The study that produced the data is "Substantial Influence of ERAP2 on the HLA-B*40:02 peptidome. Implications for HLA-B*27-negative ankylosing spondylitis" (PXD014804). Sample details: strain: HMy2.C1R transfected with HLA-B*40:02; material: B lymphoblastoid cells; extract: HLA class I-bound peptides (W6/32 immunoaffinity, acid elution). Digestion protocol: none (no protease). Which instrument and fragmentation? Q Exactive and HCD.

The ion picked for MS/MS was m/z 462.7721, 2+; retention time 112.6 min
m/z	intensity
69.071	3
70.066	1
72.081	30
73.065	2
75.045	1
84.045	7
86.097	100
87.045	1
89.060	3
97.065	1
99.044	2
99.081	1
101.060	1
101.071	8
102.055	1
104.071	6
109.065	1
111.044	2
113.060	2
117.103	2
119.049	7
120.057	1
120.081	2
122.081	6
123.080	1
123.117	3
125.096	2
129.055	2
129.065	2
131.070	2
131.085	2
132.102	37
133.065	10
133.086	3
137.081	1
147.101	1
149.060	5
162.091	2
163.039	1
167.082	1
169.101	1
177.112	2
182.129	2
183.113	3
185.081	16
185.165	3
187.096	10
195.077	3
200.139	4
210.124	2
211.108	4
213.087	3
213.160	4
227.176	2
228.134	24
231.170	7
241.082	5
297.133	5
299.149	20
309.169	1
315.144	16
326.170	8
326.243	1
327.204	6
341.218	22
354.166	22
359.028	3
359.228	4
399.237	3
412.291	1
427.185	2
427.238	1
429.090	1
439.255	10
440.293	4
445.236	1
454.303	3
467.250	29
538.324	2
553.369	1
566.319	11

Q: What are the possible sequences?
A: (-17.03)-QEILVQVI 99%

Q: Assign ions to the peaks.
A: {"132.10": "y1+", "231.17": "y2+", "359.23": "y3+", "241.08": "b2+", "354.17": "b3+", "467.25": "b4+", "566.32": "b5+", "213.16": "y2-H2O+", "341.22": "y3-H2O+", "84.05": "a1+", "213.09": "a2+", "326.17": "a3+", "439.26": "a4+", "538.32": "a5+", "200.14": "internal-VQ-CO", "227.18": "internal-IL", "228.13": "internal-VQ", "326.24": "internal-ILV", "327.20": "internal-VQV", "454.30": "internal-ILVQ", "72.08": "immonium V", "86.10": "immonium L/I", "101.07": "immonium Q", "102.06": "immonium E"}

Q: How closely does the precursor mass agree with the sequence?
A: Against the calculated m/z of 462.7737, the error is -3.4 ppm.

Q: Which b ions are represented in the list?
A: b2, b3, b4 and b5.

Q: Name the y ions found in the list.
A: y1, y2 and y3.

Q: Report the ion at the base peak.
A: m/z 86.097 is immonium L/I: the immonium ion of leucine or isoleucine.